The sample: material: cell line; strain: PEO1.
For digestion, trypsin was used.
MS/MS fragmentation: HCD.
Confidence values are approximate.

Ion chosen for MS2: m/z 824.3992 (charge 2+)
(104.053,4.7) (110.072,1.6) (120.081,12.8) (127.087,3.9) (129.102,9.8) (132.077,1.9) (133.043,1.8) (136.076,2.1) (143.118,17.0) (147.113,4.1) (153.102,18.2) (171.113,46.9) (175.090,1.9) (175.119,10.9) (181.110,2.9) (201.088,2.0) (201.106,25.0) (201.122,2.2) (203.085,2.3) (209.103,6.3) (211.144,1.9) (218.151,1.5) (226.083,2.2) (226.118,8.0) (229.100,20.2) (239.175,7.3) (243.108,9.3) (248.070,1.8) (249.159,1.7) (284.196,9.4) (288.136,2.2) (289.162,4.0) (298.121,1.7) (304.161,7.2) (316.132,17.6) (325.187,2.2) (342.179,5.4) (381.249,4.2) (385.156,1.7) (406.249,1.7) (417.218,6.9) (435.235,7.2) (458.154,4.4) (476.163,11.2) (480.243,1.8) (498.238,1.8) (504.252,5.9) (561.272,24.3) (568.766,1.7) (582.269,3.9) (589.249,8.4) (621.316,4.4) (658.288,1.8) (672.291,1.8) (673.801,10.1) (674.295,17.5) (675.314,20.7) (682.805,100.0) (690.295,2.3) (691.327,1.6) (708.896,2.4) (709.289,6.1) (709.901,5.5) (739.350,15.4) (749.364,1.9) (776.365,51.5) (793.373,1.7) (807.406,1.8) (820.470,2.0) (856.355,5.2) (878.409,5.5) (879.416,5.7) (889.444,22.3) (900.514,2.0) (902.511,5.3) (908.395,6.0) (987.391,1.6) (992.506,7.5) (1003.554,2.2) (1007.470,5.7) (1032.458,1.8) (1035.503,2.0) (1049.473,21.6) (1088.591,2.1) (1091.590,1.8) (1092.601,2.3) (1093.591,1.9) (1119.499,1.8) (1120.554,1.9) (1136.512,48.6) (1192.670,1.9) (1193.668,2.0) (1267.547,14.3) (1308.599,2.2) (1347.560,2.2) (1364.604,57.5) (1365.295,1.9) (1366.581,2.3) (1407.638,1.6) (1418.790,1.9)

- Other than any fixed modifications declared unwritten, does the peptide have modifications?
  Yes. Modification list: carbamidomethylation on C7.

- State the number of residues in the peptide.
  Residues: 16.

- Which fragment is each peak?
  175.119: y1, 289.162: y2, 417.218: y4, 504.252: y5, 561.272: y6, 675.314: y7, 776.365: y8, 889.444: y9, 1049.473: y10, 1136.512: y11, 568.766: y11++, 1267.547: y12, 1364.604: y13, 682.805: y13++, 739.350: y14++, 171.113: b2, 284.196: b3, 381.249: b4, 658.288: y7-NH3, 1032.458: y10-NH3, 1347.560: y13-NH3, 673.801: y13-H2O++, 674.295: y13-NH3++, 153.102: b2-H2O, 143.118: a2, 201.106: internal PM-CO, 211.144: internal IP, 229.100: internal PM, 243.108: internal GAN, 248.070: internal SC(cam), 298.121: internal PMS-H2O, 316.132: internal PMS, 476.163: internal PMSC(cam), 589.249: internal PMSC(cam)I, 690.295: internal PMSC(cam)IT, 104.053: Imm-M, 133.043: Imm-C(cam)

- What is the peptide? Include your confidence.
  AVIPMSC(cam)ITNGSGANR
Estimated probability: 0.99

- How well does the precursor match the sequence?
  With a calculated m/z of 824.4007, the error comes to -1.8 ppm.